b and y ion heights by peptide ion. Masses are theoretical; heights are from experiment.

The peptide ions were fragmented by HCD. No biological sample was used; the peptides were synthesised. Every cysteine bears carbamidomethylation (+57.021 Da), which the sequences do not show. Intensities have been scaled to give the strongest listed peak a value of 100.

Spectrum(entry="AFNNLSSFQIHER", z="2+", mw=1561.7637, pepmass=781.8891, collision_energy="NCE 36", moz=np.array([175.119,219.113,304.162,333.156,441.220,447.199,458.735,502.251,554.305,560.283,647.315,682.363,829.432,881.415,916.464,1003.496,1116.580,1230.623,1344.666]), rel_int=np.array([18,18,13,9,28,8,1,2,16,6,2,14,19,1,37,100,23,13,8]), ann=["y1","b2","y2","b3","y3","b4","y7²⁺","y8²⁺","y4","b5","b6","y5","y6","b8","y7","y8","y9","y10","y11"])

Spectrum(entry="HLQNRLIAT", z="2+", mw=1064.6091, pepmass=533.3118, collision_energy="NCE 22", moz=np.array([120.066,191.103,251.150,379.209,381.722,438.264,464.782,473.783,687.415,762.437,815.473,875.521,928.557,946.558]), rel_int=np.array([3,6,48,3,9,83,3,100,9,5,66,6,25,4]), ann=["y1","y2","b2","b3","b6²⁺","b7²⁺","y8²⁺","b8²⁺","y6","b6","y7","b7","y8","b8"])

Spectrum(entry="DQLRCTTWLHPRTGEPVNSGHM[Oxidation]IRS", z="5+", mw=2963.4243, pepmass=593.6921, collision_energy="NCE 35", moz=np.array([106.050,244.093,257.143,262.151,330.168,337.158,357.177,358.679,371.854,375.235,402.195,459.217,470.231,508.751,522.265,522.270,551.942,557.277,597.629,617.969,635.323,650.320,656.317,659.329,673.309,683.343,697.350,716.351,721.357,731.032,774.356,803.383,827.410,833.418,875.404,895.939,917.426,1061.483,1174.567]), rel_int=np.array([41,100,4,12,33,7,6,16,5,23,17,21,5,4,44,44,60,28,66,15,49,22,6,24,11,15,21,25,13,8,26,20,37,8,33,6,20,10,11]), ann=["y1","b2","b4²⁺","y2","y5²⁺","b5²⁺","b3","y6²⁺","y10³⁺","y3","y7²⁺","y8²⁺","b11³⁺","y9²⁺","b12³⁺","y4","y15³⁺","y10²⁺","y16³⁺","b15³⁺","y17³⁺","b16³⁺","b10²⁺","y5","b5","b17³⁺","y18³⁺","y6","b18³⁺","y19³⁺","b6","y7","y15²⁺","b13²⁺","b7","y16²⁺","y8","b8","b9"])